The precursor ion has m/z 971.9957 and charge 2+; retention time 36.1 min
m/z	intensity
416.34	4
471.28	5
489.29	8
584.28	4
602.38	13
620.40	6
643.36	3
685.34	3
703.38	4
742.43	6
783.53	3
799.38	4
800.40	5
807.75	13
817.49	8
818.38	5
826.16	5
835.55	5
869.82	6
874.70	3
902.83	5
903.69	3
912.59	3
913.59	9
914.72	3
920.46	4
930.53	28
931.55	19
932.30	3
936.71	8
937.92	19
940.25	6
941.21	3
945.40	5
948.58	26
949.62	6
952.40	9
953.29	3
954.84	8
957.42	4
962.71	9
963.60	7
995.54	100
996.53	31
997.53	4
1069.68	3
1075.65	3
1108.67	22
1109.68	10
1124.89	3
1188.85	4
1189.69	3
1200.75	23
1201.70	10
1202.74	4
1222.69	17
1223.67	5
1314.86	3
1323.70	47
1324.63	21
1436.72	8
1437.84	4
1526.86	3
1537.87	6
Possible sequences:
1) EYLTITNIPDYMATGLK, probability 99%
Modifications: none
Chemical formula: C88H139N19O28S
Calculated mass: 1941.9758 Da
Precursor error: +0.6 ppm
Cleavages seen: 7 of 16
Precursor neutral mass: 1941.977 Da
Fragment ions:
416.34	4	?
471.28	5	y5-18
489.29	8	?
584.28	4	?
602.38	13	b5-18 or y6-18
620.40	6	?
643.36	3	?
685.34	3	?
703.38	4	b6-18
742.43	6	?
783.53	3	y7
799.38	4	?
800.40	5	?
807.75	13	?
817.49	8	b7-18
818.38	5	?
826.16	5	y15^2
835.55	5	b7
869.82	6	?
874.70	3	?
902.83	5	?
903.69	3	?
912.59	3	?
913.59	9	?
914.72	3	?
920.46	4	?
930.53	28	b8-18
931.55	19	?
932.30	3	?
936.71	8	?
937.92	19	?
940.25	6	?
941.21	3	?
945.40	5	?
948.58	26	b8
949.62	6	b8+i
952.40	9	?
953.29	3	?
954.84	8	?
957.42	4	?
962.71	9	?
963.60	7	?
995.54	100	y9
996.53	31	y9+i
997.53	4	?
1069.68	3	?
1075.65	3	?
1108.67	22	y10
1109.68	10	y10+i
1124.89	3	?
1188.85	4	?
1189.69	3	?
1200.75	23	?
1201.70	10	?
1202.74	4	?
1222.69	17	y11
1223.67	5	y11+i
1314.86	3	?
1323.70	47	y12
1324.63	21	y12+i
1436.72	8	?
1437.84	4	?
1526.86	3	?
1537.87	6	y14

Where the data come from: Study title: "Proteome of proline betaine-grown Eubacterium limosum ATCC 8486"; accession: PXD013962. The sample was taken from Eubacterium limosum. Conditions of this sample: strain: ATCC 8486; material: cells; medium: defined medium with 50 mM proline betaine; treatment: growth substrate proline betaine. Proteolysis was carried out with trypsin. Data were collected on Orbitrap Fusion. Fragments were measured at unit resolution, so match them within 0.5 m/z.